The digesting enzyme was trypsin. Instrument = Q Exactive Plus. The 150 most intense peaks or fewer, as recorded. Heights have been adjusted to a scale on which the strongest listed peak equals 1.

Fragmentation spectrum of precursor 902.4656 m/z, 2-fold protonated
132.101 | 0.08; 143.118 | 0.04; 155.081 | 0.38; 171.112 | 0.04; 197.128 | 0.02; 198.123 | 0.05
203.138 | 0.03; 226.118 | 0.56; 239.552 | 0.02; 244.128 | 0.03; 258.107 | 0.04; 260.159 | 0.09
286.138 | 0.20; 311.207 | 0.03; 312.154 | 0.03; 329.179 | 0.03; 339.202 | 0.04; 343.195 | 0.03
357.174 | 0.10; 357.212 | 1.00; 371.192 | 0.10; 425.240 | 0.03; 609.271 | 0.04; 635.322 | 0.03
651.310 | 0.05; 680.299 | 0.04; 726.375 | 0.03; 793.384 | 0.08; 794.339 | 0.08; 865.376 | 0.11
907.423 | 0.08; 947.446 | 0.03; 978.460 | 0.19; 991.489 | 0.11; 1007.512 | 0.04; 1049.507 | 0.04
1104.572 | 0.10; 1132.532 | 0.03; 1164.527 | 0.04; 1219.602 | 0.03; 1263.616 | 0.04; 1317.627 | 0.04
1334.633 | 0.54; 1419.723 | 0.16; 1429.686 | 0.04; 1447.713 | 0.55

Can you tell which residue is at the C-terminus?
Leucine or isoleucine (L/I).

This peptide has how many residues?
Number of residues: 19.

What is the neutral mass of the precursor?
In daltons, 1802.917, from (m/z − 1.00728) × 2.

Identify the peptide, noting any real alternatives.
#1 VADALANAAGHLDDLPGAL (confidence 0.99)

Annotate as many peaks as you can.
357.212 [y4], 226.118 [int PGA], 1447.713 [b15], 1334.633 [b14], 155.081 [int PG], 286.138 [b3], 1419.723 [a15], 991.489 [b11], 371.192 [int ADAL], 357.174 [b4], 1104.572 [b12], 260.159 [y3], 132.101 [y1], 171.112 [b2], 1007.512 [y10], 339.202 [y4-H2O], 1263.616 [y13], 143.118 [a2], 1429.686 [b15-H2O], 258.107 [int ADA], 1219.602 [b13], 726.375 [b8], 203.138 [y2], 329.179 [a4]